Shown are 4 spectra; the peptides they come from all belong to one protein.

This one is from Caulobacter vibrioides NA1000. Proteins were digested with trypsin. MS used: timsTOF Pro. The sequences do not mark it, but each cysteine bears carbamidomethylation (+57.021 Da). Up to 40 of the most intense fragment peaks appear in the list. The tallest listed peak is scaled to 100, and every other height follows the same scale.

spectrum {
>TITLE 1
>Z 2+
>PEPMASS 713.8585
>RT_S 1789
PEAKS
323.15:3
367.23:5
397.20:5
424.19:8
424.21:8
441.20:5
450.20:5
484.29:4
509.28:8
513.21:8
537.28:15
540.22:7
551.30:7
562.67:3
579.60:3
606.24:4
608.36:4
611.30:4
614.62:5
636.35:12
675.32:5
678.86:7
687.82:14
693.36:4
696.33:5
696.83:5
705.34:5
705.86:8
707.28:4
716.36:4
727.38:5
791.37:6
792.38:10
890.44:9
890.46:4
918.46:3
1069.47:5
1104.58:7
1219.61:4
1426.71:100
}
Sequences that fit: {"AHNTLVGFYGYGK": 0.99}
Identified fragments:
b3 323.15
b4 424.19
y4 424.21
b5 537.28
b6 636.35
b7 693.36
parent-NH3^2 705.34
y7 791.37
y8 890.44
y10 1104.58
parent 1426.71

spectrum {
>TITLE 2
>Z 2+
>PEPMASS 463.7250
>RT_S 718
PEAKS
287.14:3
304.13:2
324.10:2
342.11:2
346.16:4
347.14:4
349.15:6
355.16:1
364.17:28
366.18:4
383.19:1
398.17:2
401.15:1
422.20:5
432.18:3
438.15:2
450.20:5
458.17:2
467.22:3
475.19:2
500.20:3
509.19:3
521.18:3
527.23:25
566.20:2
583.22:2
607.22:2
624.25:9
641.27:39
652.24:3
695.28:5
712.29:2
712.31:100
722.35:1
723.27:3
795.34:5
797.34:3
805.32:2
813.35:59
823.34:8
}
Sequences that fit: {"LTANYCGK": 0.99}
Identified fragments:
internal-YC 324.10
y3-H2O 346.16
y3-NH3 347.14
internal-ANY 349.15
y3 364.17
b4-NH3 383.19
y7-H2O^2 398.17
internal-TANY 450.20
y4 527.23
y5-NH3 624.25
y5 641.27
y6-NH3 695.28
y6 712.31
y7-H2O 795.34
y7 813.35

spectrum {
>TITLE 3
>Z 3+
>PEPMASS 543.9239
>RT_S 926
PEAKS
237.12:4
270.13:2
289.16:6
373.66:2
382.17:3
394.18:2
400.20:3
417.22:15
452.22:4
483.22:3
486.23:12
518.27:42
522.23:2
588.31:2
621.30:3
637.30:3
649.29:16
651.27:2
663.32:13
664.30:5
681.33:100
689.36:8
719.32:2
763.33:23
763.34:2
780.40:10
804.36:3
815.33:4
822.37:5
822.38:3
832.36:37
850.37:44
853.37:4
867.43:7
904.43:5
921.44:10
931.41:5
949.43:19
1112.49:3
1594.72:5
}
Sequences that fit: {"VRDDYNSVYTQGGR": 0.99}
Identified fragments:
y3 289.16
b6-NH3^2 373.66
b6^2 382.17
y4-NH3 400.20
y4 417.22
b4 486.23
y5 518.27
a5 621.30
b5 649.29
y6-H2O 663.32
y6-NH3 664.30
y6 681.33
b13-H2O^2 719.32
b6 763.33
y7 780.40
a7 822.37
b7-H2O 832.36
b7 850.37
y8 867.43
a8 921.44
b8 949.43
b9 1112.49

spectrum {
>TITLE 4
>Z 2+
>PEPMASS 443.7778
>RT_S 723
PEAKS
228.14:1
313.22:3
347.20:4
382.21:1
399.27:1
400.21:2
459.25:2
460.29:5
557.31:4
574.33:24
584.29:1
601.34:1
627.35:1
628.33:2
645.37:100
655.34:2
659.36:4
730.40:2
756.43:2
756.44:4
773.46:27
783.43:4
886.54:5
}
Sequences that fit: {"LKANLTAR": 0.99}
Identified fragments:
internal-NL 228.14
b3 313.22
y3 347.20
y4 460.29
y5-NH3 557.31
y5 574.33
y6-H2O 627.35
y6-NH3 628.33
y6 645.37
y7-NH3 756.44
y7 773.46
parent 886.54

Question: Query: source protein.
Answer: TonB-dependent receptor (CCNA_03227, A0A0H3CB54).

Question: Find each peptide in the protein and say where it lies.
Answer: VRDDYNSVYTQGGR (252-265), AHNTLVGFYGYGK (476-488), LTANYCGK (643-650), LKANLTAR (686-693).

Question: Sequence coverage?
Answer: 5% of the sequence (43 out of 796 residues).